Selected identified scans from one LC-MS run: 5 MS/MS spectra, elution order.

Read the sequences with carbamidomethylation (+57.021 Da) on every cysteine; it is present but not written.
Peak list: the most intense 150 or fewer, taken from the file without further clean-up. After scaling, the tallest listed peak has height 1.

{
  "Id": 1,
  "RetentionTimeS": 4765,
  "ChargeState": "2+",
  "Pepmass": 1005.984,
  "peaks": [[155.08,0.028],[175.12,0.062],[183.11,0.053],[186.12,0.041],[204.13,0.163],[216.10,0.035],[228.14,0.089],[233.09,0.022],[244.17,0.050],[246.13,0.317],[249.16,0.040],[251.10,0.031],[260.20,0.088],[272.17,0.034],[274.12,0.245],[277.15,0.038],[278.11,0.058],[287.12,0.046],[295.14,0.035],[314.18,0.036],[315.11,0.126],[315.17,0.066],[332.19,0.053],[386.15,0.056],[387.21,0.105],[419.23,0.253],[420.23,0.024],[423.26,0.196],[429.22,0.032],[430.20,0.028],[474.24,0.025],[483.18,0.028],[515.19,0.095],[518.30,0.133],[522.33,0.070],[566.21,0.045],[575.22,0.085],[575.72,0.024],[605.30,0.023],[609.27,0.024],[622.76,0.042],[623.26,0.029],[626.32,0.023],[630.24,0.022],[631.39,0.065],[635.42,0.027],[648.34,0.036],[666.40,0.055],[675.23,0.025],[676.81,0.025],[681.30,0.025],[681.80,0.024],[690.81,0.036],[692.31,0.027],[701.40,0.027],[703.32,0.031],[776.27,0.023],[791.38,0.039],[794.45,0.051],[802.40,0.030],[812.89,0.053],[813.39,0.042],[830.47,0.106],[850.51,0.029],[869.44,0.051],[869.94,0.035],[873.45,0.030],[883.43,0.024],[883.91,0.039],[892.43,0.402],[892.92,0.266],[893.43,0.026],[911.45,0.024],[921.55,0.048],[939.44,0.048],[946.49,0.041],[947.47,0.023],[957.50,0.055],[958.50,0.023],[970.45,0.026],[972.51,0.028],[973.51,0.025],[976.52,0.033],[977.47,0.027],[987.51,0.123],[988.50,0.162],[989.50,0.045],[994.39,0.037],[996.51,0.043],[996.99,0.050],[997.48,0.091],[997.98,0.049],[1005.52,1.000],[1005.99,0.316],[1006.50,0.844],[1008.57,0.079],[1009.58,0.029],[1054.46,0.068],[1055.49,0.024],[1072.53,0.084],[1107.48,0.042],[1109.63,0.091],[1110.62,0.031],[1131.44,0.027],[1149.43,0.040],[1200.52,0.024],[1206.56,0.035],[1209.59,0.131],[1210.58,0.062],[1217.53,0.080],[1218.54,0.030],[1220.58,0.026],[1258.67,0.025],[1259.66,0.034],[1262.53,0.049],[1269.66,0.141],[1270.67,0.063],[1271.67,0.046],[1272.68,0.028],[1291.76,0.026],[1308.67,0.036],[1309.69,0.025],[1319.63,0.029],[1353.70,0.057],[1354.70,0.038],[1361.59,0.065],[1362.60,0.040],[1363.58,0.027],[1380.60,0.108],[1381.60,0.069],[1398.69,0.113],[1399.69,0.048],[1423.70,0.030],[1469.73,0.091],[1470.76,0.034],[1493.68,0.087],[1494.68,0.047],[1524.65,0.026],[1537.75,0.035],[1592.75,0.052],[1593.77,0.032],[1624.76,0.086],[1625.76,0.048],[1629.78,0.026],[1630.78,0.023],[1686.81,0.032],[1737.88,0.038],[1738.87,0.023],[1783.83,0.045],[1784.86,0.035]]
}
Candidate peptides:
* CLLSNDVHDYYIVSQGK, 0.99
Share of listed intensity explained: 33%
Fragment matches:
ion	m/z
y2-H2O	186.12
y2	204.13
a2	246.13
b2	274.12
y3-H2O	314.18
y3-NH3	315.17
y3	332.19
b3	387.21
y4	419.23
y4 isotope	420.23
b4	474.24
y5	518.30
y10^2+	605.30
b10^2+	609.27
y6	631.39
b11^2+	690.81
b6	703.32
y7	794.45
y14^2+	812.89
y15^2+	869.44
y15^2+ isotope	869.94
a8	911.45
b8	939.44
y8	957.50
y8 isotope	958.50
precursor-H2O^2+	996.99
precursor-NH3^2+	997.48
precursor-NH3^2+ isotope	997.98
precursor^2+	1005.99
b9	1054.46
y9	1072.53
b10-NH3	1200.52
y10	1209.59
b10	1217.53
y11	1308.67
y11 isotope	1309.69
b11	1380.60
b11 isotope	1381.60
y12	1423.70
b12	1493.68
b12 isotope	1494.68
y13	1537.75
b13	1592.75
y14	1624.76
y14 isotope	1625.76
y15	1737.88
y15 isotope	1738.87

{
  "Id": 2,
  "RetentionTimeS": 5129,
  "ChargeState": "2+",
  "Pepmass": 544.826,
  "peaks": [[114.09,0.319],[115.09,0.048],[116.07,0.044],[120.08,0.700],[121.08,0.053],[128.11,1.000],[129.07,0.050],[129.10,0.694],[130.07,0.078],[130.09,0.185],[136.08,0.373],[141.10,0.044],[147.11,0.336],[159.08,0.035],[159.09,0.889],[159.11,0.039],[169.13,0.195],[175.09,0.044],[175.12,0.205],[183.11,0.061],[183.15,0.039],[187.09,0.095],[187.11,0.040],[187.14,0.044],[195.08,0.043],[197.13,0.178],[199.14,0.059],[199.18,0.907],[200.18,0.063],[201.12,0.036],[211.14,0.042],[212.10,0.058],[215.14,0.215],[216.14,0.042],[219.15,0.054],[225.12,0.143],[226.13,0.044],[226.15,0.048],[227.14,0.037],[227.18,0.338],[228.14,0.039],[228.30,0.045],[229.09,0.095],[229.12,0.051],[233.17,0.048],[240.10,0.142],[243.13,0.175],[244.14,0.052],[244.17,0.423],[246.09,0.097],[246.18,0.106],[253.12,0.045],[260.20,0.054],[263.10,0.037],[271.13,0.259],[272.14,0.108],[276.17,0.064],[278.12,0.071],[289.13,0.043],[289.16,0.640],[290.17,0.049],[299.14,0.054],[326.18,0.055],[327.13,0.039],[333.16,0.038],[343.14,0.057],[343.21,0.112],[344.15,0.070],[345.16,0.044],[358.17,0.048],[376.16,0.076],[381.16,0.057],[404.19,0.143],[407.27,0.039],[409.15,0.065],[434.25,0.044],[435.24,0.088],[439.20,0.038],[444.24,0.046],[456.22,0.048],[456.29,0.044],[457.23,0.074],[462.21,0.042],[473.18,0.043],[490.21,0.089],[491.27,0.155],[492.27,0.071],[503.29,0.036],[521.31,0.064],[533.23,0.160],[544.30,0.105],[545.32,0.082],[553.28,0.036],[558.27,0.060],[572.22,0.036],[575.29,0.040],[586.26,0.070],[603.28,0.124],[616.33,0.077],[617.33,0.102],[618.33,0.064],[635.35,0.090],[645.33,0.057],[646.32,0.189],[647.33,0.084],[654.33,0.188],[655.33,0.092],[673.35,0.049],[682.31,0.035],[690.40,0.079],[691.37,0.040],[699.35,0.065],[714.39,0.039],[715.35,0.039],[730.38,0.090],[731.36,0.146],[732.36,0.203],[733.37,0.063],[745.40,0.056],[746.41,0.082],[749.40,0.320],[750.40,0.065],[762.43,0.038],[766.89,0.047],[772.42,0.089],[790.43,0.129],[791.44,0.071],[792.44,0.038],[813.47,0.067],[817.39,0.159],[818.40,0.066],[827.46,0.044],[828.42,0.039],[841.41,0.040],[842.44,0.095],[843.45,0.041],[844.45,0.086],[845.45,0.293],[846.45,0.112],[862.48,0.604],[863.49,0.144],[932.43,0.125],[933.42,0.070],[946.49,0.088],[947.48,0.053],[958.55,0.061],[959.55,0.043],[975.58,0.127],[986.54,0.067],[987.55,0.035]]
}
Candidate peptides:
* LLLNNNFIK, 0.99
Share of listed intensity explained: 32%
Fragment matches:
ion	m/z
imm(F)	120.08
imm(F) isotope	121.08
y1-H2O	129.10
y1-NH3	130.09
y1	147.11
a2	199.18
a2 isotope	200.18
b2	227.18
y2	260.20
internal-NNN	343.14
internal-NNF	376.16
y3	407.27
internal-LNNN	456.22
internal-NNNF	490.21
y4	521.31
y5	635.35
y6-NH3	732.36
y6-NH3 isotope	733.37
y6	749.40
y6 isotope	750.40
y7-NH3	845.45
y7-NH3 isotope	846.45
y7	862.48
y7 isotope	863.49
y8-NH3	958.55
y8-NH3 isotope	959.55
y8	975.58

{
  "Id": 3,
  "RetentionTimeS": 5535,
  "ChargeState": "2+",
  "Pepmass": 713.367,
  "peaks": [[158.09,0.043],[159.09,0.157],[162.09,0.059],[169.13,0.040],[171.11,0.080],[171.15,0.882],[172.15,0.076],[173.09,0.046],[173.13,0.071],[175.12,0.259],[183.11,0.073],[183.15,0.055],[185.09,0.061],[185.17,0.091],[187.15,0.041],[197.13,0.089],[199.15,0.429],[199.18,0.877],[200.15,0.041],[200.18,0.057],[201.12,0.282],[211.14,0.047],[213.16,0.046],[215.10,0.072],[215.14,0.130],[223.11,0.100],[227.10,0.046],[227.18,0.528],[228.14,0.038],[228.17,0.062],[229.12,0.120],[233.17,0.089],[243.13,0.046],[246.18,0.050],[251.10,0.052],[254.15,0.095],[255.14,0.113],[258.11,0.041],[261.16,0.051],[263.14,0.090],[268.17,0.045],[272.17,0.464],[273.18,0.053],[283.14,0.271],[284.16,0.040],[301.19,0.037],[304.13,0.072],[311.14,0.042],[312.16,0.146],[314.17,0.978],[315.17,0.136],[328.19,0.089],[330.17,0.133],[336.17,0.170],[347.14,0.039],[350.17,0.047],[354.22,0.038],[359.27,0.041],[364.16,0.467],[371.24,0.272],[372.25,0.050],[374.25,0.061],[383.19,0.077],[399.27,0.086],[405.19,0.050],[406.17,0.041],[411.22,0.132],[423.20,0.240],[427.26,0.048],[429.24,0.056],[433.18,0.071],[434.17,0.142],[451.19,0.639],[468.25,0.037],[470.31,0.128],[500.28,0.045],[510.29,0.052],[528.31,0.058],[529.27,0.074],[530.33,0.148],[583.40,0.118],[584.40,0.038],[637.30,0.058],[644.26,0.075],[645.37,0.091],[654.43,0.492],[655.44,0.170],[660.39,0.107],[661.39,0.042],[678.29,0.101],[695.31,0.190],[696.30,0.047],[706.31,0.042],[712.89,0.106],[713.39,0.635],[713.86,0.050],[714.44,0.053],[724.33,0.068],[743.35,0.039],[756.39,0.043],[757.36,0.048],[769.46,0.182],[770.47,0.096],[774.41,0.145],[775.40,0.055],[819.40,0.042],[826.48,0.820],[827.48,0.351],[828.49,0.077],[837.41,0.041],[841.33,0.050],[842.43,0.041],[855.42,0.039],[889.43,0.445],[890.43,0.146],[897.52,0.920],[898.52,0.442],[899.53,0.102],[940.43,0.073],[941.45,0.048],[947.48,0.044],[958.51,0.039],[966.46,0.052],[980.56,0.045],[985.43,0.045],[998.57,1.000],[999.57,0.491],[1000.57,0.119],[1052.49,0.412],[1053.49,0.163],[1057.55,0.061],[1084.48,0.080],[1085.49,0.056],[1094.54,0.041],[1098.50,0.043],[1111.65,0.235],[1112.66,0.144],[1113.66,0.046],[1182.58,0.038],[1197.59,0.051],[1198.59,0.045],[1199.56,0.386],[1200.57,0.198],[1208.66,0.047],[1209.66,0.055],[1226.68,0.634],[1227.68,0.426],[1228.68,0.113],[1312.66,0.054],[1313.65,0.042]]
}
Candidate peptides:
* LLFYDEDGNLVK, 0.99
Share of listed intensity explained: 16%
Fragment matches:
ion	m/z
a2	199.18
a2 isotope	200.18
b2	227.18
y2	246.18
y3	359.27
b3	374.25
y5	530.33
y7-H2O	756.39
y7	774.41
y7 isotope	775.40
y8	889.43
y8 isotope	890.43
y9	1052.49
y10	1199.56
y10 isotope	1200.57
y11	1312.66
Probably mixed in: VVDLTAGDALVVPR/2 at m/z 712.91, with y1 175.12, b2 199.15, y2 272.17, b3 314.17, y3 371.24, b4 427.26, y4 470.31, b5 528.31, y5 583.40, y6 654.43, y7 769.46, y8 826.48, b9 842.43, y9 897.52, y10 998.57, y11 1111.65, y12 1226.68

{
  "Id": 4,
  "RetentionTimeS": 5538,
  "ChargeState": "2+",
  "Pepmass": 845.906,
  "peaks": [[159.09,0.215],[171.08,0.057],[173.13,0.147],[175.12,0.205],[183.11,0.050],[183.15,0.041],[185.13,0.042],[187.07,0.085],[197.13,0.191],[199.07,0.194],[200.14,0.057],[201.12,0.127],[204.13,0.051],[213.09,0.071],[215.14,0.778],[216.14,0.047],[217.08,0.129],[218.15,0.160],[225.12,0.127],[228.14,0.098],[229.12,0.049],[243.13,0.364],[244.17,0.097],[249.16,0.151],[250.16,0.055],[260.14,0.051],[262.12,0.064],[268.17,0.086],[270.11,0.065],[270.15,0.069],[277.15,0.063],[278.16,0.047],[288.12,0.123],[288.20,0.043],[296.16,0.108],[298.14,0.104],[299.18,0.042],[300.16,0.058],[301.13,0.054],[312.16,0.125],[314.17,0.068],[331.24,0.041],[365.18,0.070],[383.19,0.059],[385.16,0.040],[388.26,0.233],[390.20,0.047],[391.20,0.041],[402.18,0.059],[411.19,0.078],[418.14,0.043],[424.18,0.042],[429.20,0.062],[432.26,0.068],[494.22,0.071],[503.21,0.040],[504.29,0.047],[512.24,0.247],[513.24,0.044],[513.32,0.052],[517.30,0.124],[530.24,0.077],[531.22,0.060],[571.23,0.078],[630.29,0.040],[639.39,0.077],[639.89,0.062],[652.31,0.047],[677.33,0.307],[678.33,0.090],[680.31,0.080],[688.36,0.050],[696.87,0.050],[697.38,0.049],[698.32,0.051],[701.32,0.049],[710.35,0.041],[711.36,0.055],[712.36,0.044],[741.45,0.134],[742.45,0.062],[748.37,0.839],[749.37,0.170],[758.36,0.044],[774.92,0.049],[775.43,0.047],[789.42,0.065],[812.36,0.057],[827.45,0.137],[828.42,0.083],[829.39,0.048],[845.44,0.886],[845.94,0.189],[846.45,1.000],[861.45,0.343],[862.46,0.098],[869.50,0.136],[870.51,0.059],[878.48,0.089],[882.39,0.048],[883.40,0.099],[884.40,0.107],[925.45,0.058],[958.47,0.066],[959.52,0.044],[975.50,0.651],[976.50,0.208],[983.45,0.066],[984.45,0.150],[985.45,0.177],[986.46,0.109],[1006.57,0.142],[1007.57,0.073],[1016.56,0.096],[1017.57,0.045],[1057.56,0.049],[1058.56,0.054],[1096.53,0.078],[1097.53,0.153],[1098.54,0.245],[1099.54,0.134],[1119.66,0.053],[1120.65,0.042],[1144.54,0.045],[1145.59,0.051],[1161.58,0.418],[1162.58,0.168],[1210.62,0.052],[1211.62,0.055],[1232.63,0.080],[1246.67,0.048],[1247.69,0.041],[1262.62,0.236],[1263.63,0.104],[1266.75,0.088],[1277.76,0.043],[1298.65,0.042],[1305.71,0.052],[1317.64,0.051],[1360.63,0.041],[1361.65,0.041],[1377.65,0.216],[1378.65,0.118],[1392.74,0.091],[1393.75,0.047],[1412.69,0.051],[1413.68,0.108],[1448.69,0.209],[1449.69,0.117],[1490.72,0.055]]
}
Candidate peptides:
* ELADTWNIACEGLAK, 0.90
Share of listed intensity explained: 47%
Fragment matches:
ion	m/z
imm(W)	159.09
internal-LA	185.13
internal-AD	187.07
internal-DT-H2O	199.07
y2-H2O	200.14
y2-NH3	201.12
a2	215.14
a2 isotope	216.14
internal-DT	217.08
y2	218.15
b2-H2O	225.12
internal-NI	228.14
b2	243.13
internal-ADT	288.12
b3-H2O	296.16
internal-LAD	300.16
b3	314.17
y3	331.24
y4	388.26
internal-TWN	402.18
b4-H2O	411.19
internal-ACEG	418.14
b4	429.20
b5-H2O	512.24
b5-H2O isotope	513.24
y5	517.30
b5	530.24
y6	677.33
y6 isotope	678.33
b6-H2O	698.32
y7	748.37
y7 isotope	749.37
b7-H2O	812.36
y8	861.45
y8 isotope	862.46
b8-H2O	925.45
y9-NH3	958.47
y9	975.50
y9 isotope	976.50
y10-NH3	1144.54
y10	1161.58
y10 isotope	1162.58
y11	1262.62
y11 isotope	1263.63
y12-NH3	1360.63
y12	1377.65
y12 isotope	1378.65
y13	1448.69
y13 isotope	1449.69

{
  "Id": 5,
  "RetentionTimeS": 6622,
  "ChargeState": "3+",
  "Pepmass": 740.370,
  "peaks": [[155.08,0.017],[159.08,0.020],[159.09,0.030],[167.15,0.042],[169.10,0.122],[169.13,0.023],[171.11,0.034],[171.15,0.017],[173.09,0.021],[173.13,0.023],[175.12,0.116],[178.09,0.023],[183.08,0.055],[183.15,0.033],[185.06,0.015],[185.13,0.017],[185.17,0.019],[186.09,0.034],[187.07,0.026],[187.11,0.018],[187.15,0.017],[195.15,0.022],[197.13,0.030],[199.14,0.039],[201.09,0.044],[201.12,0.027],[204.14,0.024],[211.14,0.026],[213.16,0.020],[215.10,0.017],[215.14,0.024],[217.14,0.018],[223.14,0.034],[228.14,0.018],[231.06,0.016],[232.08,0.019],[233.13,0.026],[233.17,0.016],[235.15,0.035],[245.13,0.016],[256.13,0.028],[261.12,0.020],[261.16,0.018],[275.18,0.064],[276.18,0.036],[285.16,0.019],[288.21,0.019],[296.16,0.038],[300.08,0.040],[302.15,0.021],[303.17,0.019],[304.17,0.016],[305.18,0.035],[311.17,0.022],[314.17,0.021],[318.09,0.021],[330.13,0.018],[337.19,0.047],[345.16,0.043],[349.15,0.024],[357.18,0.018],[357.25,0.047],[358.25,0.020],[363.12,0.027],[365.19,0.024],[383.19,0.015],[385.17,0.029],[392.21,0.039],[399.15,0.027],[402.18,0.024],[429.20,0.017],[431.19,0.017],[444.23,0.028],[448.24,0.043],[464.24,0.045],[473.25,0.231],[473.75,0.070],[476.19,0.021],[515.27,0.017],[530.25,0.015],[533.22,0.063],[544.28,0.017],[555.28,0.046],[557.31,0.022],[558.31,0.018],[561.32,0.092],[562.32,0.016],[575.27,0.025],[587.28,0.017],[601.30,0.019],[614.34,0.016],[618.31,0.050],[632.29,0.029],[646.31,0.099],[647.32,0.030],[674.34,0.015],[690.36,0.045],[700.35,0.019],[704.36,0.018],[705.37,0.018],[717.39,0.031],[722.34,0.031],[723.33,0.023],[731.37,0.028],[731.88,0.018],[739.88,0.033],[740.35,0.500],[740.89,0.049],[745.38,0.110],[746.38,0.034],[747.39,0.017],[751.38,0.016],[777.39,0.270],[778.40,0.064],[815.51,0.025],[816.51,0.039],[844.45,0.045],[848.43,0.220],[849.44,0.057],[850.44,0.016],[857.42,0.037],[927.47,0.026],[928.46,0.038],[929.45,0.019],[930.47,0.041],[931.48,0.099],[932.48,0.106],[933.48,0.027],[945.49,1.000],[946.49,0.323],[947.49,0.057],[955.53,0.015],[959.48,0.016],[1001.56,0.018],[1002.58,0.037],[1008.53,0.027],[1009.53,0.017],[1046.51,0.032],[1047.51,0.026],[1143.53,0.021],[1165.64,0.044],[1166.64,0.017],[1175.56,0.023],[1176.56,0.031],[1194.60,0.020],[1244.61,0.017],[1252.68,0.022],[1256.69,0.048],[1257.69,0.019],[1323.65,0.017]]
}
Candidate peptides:
* GLMCAIVVDDSIPASELCLR, 0.99
Share of listed intensity explained: 59%
Fragment matches:
ion	m/z
internal-AS	159.08
internal-PA	169.10
b2	171.11
internal-VV-CO	171.15
internal-SI-CO	173.13
y1	175.12
internal-IP-CO	183.15
internal-AI	185.13
internal-IV-CO	185.17
internal-VD-CO	187.11
internal-VV	199.14
internal-SI	201.12
internal-IP	211.14
internal-IV	213.16
internal-VD	215.10
internal-DD	231.06
internal-CA	232.08
internal-PAS	256.13
y2	288.21
internal-DDS-H2O	300.08
b3	302.15
internal-VVD	314.17
internal-DDS	318.09
internal-VDD	330.13
internal-CAI	345.16
internal-MCA	363.12
internal-VVDD	429.20
internal-CAIV	444.23
y3	448.24
y8-H2O^2+	464.24
y8^2+	473.25
y8^2+ isotope	473.75
b5	533.22
y4	561.32
y4 isotope	562.32
a6	618.31
b6	646.31
b6 isotope	647.32
y5	690.36
a7	717.39
b7	745.38
b7 isotope	746.38
y6	777.39
y6 isotope	778.40
b8	844.45
y7	848.43
y7 isotope	849.44
y7 2nd isotope	850.44
y8-H2O	927.47
y8-NH3	928.46
a9	931.48
a9 isotope	932.48
a9 2nd isotope	933.48
y8	945.49
y8 isotope	946.49
y8 2nd isotope	947.49
b9	959.48
b11-H2O	1143.53

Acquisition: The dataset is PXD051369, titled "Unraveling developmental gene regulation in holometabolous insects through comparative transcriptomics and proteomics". In terms of species, the sample is from Bombyx mori. Developmental time course of the silkworm Bombyx mori covering egg, larval, pupal and adult stages, profiled by paired proteomics and 3' RNA-seq from the same whole-animal samples. Five pooled replicates per timepoint were measured by label-free single-shot proteomics to characterise stage-specific protein dynamics and compare them with transcripts and with Drosophila melanogaster. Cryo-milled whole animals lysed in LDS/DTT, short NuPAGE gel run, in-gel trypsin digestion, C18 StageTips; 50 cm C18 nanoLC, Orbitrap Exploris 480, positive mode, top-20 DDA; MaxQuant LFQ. Conditions of this sample: material: whole animal; time: pupa, day 3 post-pupation; stage: pupa. The protein sample was treated with trypsin for digestion. Instrument = Orbitrap Exploris 480; fragmentation = HCD.